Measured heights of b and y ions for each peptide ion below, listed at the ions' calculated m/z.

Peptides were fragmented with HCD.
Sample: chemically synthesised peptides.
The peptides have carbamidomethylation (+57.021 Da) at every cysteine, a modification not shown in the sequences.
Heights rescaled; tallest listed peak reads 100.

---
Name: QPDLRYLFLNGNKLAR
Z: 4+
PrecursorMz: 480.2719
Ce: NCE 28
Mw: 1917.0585
productMz: [175.119, 226.119, 244.171, 246.156, 301.193, 329.703, 341.146, 344.870, 359.240, 382.565, 386.725, 436.919, 443.267, 487.335, 488.953, 516.801, 526.647, 558.310, 564.990, 573.343, 597.341, 601.378, 654.875, 658.399, 772.442, 885.526]
h: [7, 1, 2, 6, 1, 5, 1, 4, 12, 1, 22, 1, 36, 5, 32, 100, 63, 1, 29, 20, 11, 2, 6, 6, 10, 2]
ion: ["y1+", "b2+", "y4++", "y2+", "y5++", "y6++", "b3+", "y9+++", "y3+", "y10+++", "y7++", "y11+++", "y8++", "y4+", "y12+++", "y9++", "y13+++", "b14+++", "y14+++", "y10++", "y15+++", "y5+", "y11++", "y6+", "y7+", "y8+"]

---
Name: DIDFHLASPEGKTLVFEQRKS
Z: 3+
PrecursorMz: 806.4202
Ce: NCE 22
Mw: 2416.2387
productMz: [106.050, 229.118, 344.145, 491.214, 518.305, 554.311, 628.273, 646.870, 647.347, 706.346, 741.357, 759.917, 762.888, 794.416, 803.433, 812.422, 838.952, 893.484, 895.494, 899.426, 964.023, 1006.568, 1095.071]
h: [3, 24, 21, 9, 11, 16, 41, 15, 14, 15, 45, 21, 18, 46, 58, 40, 100, 16, 52, 20, 43, 8, 15]
ion: ["y1+", "b2+", "b3+", "b4+", "y4+", "y9++", "b5+", "y11++", "y5+", "b13++", "b6+", "y13++", "b14++", "y6+", "y14++", "b15++", "y15++", "y7+", "y16++", "b8+", "y17++", "y8+", "y19++"]

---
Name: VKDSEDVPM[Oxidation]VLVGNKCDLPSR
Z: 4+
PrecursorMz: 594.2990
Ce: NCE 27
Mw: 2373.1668
productMz: [175.119, 180.106, 228.171, 236.648, 337.653, 343.198, 359.204, 374.176, 387.187, 420.224, 435.714, 438.224, 472.288, 495.245, 509.232, 523.756, 534.609, 558.766, 559.272, 567.632, 573.290, 587.315, 615.308, 629.832, 674.299, 679.366, 747.345, 752.884, 773.368, 801.411, 908.458, 951.950, 1017.456, 1046.505, 1116.524, 1145.573, 1229.608]
h: [1, 1, 2, 1, 3, 1, 9, 2, 2, 1, 5, 3, 8, 2, 11, 18, 100, 5, 5, 2, 39, 4, 3, 32, 22, 27, 7, 9, 37, 26, 1, 1, 6, 2, 4, 1, 1]
ion: ["y1+", "y3++", "b2+", "y4++", "b6++", "b3+", "y3+", "y6++", "b7++", "y11+++", "b8++", "y7++", "y4+", "y8++", "b9++", "y9++", "y14+++", "b10++", "b5+", "y15+++", "y10++", "y5+", "b11++", "y11++", "b6+", "y12++", "y6+", "y13++", "b7+", "y14++", "y16++", "b17++", "b9+", "y9+", "b10+", "y10+", "b11+"]

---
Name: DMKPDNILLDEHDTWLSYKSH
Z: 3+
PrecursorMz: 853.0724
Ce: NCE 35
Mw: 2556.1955
productMz: [156.077, 243.109, 247.075, 371.204, 375.170, 472.222, 534.267, 587.249, 621.299, 637.302, 701.292, 734.383, 759.336, 768.854, 814.376, 920.462, 968.959, 1021.510, 1092.024, 1136.537, 1155.571, 1273.596, 1402.639, 1421.673, 1517.666, 1630.750, 1743.834]
h: [100, 78, 4, 22, 3, 3, 12, 3, 22, 4, 4, 12, 2, 4, 7, 7, 2, 7, 2, 7, 3, 4, 3, 3, 4, 3, 2]
ion: ["y1+", "y2+", "b2+", "y3+", "b3+", "b4+", "y4+", "b5+", "y5+", "y10++", "b6+", "y6+", "y12++", "b13++", "b7+", "y7+", "b16++", "y8+", "y18++", "y9+", "b10+", "y10+", "y11+", "b12+", "y12+", "y13+", "y14+"]

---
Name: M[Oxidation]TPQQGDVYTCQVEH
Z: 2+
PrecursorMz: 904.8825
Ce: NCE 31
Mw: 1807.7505
productMz: [156.077, 249.090, 285.119, 384.188, 474.202, 512.246, 518.232, 602.260, 659.282, 668.285, 672.277, 732.315, 773.325, 780.841, 831.365, 873.377, 936.388, 1035.456, 1036.440, 1150.483, 1207.505, 1335.563, 1463.622, 1560.675]
h: [38, 24, 16, 12, 5, 6, 1, 4, 5, 2, 15, 3, 26, 100, 5, 4, 36, 17, 8, 8, 40, 15, 2, 17]
ion: ["y1+", "b2+", "y2+", "y3+", "b4+", "y4+", "y8++", "b5+", "b6+", "y11++", "y5+", "y12++", "y6+", "y13++", "y14++", "b8+", "y7+", "y8+", "b9+", "y9+", "y10+", "y11+", "y12+", "y13+"]

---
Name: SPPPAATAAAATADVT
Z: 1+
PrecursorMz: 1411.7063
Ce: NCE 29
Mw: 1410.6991
productMz: [185.092, 282.145, 379.198, 450.235, 506.246, 521.272, 577.283, 622.320, 648.320, 693.357, 719.357, 764.394, 790.394, 835.431, 891.442, 906.468, 962.479, 1007.516, 1078.553, 1130.569, 1193.580, 1227.622, 1292.648, 1324.674]
h: [9, 10, 1, 8, 2, 24, 2, 19, 3, 34, 4, 51, 7, 64, 2, 58, 2, 26, 21, 4, 50, 100, 47, 19]
ion: ["b2+", "b3+", "b4+", "b5+", "y5+", "b6+", "y6+", "b7+", "y7+", "b8+", "y8+", "b9+", "y9+", "b10+", "y10+", "b11+", "y11+", "b12+", "b13+", "y13+", "b14+", "y14+", "b15+", "y15+"]